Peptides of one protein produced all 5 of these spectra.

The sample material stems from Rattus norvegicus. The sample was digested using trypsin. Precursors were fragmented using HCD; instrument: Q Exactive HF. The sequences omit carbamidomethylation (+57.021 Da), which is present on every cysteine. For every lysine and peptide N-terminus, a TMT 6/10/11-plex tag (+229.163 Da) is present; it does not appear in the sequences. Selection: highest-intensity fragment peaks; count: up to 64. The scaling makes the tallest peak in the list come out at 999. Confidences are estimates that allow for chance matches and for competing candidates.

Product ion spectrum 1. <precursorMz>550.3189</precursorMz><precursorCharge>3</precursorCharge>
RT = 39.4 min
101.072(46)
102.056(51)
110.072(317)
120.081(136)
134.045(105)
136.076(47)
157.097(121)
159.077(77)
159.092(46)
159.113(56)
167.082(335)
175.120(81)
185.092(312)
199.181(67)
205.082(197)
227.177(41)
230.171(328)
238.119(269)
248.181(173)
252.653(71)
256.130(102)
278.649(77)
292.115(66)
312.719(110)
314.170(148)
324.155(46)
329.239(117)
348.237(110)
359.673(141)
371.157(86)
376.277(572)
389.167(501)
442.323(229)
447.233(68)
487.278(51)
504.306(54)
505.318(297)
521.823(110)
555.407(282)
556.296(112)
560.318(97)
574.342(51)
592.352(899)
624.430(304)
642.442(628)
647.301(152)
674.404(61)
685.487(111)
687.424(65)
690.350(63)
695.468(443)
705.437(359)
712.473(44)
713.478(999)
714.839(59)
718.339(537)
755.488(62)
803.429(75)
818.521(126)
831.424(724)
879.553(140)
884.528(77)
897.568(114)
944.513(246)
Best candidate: EQCALLLSEK
ID confidence: near certain
Ions assigned:
y1	376.277
y2	505.318
y3	592.352
y4	705.437
y5	818.521
b2	487.278
b3	647.301
b4	718.339
b5	831.424
b6	944.513
y3-H2O	574.342
y4-H2O	687.424
a4	690.350
a5	803.429
imm Q	101.072
imm E	102.056
cleaved tag	230.171

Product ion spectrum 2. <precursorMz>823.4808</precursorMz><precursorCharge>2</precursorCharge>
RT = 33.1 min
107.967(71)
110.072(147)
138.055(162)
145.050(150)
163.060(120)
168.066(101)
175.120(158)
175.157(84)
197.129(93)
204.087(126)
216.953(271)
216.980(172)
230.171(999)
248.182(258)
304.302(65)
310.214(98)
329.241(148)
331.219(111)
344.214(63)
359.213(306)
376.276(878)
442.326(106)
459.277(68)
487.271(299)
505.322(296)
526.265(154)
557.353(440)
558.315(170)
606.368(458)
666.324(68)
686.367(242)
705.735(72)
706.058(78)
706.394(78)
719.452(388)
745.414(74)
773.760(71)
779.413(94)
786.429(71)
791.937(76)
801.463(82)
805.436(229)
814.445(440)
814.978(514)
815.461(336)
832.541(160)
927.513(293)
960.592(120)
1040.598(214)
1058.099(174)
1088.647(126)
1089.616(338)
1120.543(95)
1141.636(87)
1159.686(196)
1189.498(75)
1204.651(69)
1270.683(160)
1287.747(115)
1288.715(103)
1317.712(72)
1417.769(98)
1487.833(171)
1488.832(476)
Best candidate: EQAQQILTEK
ID confidence: near certain
Ions assigned:
y1	376.276
y2	505.322
y3	606.368
y4	719.452
y5	832.541
y6	960.592
y7	1088.647
y8	1159.686
y9	1287.747
b1	359.213
b2	487.271
b3	558.315
b4	686.367
b6	927.513
b7	1040.598
b8	1141.636
b9	1270.683
a1	331.219
a2	459.277
precursor-NH3²⁺	814.978
cleaved tag	230.171

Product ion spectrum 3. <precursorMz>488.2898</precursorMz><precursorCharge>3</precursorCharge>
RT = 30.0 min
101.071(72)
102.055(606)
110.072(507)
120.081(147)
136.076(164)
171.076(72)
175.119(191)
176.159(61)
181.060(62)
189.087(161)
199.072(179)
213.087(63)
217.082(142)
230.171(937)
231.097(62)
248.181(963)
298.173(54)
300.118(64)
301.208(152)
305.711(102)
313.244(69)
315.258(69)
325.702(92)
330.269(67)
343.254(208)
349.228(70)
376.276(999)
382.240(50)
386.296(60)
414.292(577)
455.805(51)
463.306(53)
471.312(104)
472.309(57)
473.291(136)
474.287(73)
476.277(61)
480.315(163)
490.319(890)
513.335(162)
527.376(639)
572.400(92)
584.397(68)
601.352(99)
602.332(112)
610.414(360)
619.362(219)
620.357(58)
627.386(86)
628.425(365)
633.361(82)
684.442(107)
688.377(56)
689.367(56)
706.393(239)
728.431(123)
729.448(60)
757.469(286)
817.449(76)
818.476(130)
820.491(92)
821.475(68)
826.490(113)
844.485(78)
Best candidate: AILTESENK
ID confidence: near certain
Ions assigned:
y1	376.276
y2	490.319
y3	619.362
y4	706.393
b1	301.208
b2	414.292
b3	527.376
b4	628.425
b5	757.469
y2-H2O	472.309
y2-NH3	473.291
y3-H2O	601.352
y3-NH3	602.332
y4-H2O	688.377
y4-NH3	689.367
b4-H2O	610.414
b6-H2O	826.490
a2	386.296
int ES-CO	189.087
int ES-H2O	199.072
int TE-H2O	213.087
int ES	217.082
int TE	231.097
imm E	102.055
cleaved tag	230.171

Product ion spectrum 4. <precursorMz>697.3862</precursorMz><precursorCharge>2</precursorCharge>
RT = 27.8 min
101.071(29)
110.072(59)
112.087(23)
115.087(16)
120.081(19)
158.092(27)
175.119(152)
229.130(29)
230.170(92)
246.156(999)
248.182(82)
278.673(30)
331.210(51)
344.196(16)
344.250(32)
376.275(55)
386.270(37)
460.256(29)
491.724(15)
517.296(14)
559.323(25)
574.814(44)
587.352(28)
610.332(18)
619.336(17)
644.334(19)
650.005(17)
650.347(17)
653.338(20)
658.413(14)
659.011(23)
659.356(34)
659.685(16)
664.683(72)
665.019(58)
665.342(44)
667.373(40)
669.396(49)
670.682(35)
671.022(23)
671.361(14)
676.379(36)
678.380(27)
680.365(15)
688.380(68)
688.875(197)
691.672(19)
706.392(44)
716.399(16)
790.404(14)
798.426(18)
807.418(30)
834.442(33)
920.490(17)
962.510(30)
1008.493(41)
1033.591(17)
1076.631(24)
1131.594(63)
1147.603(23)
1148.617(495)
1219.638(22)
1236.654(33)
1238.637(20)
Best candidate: RYEEILDAR
ID confidence: near certain
Ions assigned:
y1	175.119
y2	246.156
y5	587.352
y6	716.399
y8	1008.493
b1	386.270
b3	678.380
b4	807.418
b5	920.490
b6	1033.591
b6²⁺	517.296
b7	1148.617
b7²⁺	574.814
b8	1219.638
b8²⁺	610.332
y1-NH3	158.092
y2-NH3	229.130
b4-NH3	790.404
b7-NH3	1131.594
precursor-H2O²⁺	688.380
precursor-NH3²⁺	688.875
imm R-NH3	112.087
cleaved tag	230.170

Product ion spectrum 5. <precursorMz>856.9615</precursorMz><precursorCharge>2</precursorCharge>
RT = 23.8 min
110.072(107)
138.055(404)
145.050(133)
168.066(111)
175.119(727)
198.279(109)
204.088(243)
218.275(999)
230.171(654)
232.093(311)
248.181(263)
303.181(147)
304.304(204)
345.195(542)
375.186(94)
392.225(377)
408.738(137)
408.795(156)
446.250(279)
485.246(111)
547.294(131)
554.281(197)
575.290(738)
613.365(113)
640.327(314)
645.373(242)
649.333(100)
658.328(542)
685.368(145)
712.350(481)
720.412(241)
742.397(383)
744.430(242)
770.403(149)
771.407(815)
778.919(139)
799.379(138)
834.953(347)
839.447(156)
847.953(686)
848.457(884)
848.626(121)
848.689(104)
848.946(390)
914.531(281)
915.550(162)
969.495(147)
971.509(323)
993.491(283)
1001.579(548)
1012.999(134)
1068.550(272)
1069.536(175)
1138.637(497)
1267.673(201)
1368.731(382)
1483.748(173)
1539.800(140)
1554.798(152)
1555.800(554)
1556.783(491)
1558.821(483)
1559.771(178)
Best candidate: DTEHSGLVQTLQR
ID confidence: near certain
Ions assigned:
y1	175.119
y2	303.181
y5	645.373
y6	744.430
y8	914.531
y9	1001.579
y10	1138.637
y11	1267.673
y12	1368.731
b1	345.195
b2	446.250
b3	575.290
b4	712.350
b5	799.379
b7	969.495
b7²⁺	485.246
b8	1068.550
b10²⁺	649.333
b10-H2O²⁺	640.327
a3	547.294
precursor-H2O²⁺	847.953
precursor-NH3²⁺	848.457
imm H	110.072
cleaved tag	230.171

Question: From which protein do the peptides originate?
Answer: Golgin subfamily A member 4 (Golga4, Q5U4E6).